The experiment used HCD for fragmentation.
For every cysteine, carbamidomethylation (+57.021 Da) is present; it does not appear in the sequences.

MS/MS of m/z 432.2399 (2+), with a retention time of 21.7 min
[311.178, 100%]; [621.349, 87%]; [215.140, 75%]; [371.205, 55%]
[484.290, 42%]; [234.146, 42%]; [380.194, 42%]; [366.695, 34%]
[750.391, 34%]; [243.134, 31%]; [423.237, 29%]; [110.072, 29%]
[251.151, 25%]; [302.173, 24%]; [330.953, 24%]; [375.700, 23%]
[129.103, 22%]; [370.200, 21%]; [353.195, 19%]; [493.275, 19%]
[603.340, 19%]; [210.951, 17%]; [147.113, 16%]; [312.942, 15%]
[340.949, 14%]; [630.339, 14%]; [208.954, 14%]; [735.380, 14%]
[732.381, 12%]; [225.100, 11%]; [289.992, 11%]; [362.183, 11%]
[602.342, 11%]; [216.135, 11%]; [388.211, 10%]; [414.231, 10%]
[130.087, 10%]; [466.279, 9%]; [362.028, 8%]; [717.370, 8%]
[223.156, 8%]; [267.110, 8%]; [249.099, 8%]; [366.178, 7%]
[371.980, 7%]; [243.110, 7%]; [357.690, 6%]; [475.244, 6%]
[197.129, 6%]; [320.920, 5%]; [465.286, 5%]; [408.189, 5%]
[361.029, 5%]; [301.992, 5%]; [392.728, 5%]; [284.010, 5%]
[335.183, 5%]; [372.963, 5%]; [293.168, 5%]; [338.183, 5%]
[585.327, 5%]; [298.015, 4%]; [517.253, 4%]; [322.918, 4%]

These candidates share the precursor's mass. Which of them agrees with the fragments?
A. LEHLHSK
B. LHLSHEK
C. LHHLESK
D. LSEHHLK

The answer is A.

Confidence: 99%
Fragment annotation: H immonium 110.072, y1-H2O 129.103, y1-NH3 130.087, y1 147.113, a2 215.140, y2-H2O 216.135, int. HL-CO 223.156, int. HS 225.100, y2 234.146, b2 243.134, int. EH-H2O 249.099, int. HL 251.151, int. EH 267.110, y5-H2O^2+ 302.173, y5^2+ 311.178, int. LHS 338.183, y3-H2O 353.195, b3-H2O 362.183, y6-H2O^2+ 366.695, y3 371.205, y6^2+ 375.700, b3 380.194, int. HLH 388.211, prec-H2O^2+ 423.237, a4 465.286, y4-H2O 466.279, int. HLHS 475.244, y4 484.290, b4 493.275, int. EHLH 517.253, a5 602.342, y5-H2O 603.340, y5 621.349, b5 630.339, b6 717.370, y6-H2O 732.381, y6 750.391